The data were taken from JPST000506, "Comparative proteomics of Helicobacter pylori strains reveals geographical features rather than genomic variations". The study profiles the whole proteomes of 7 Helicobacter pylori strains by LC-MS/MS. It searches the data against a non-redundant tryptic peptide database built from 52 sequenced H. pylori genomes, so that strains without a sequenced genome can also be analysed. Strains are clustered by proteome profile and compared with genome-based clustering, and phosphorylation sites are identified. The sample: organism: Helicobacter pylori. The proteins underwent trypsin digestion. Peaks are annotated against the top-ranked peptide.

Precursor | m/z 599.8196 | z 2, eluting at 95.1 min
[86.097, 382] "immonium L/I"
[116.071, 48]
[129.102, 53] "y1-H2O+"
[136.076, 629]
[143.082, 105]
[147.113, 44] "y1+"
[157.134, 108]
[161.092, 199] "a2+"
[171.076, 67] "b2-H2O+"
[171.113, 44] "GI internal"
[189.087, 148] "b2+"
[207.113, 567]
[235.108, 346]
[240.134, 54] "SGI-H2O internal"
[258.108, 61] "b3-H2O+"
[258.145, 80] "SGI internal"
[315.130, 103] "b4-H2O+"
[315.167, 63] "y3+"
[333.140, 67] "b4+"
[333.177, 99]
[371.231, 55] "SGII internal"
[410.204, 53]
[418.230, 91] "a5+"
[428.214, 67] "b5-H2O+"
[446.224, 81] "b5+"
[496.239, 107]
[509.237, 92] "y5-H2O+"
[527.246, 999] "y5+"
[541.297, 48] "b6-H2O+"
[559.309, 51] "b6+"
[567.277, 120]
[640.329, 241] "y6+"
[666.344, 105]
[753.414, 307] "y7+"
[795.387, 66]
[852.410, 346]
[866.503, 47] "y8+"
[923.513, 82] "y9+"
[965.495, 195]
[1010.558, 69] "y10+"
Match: TSSGIIIPDN[-17.0265]AK
Estimated probability: 0.70
Next best: -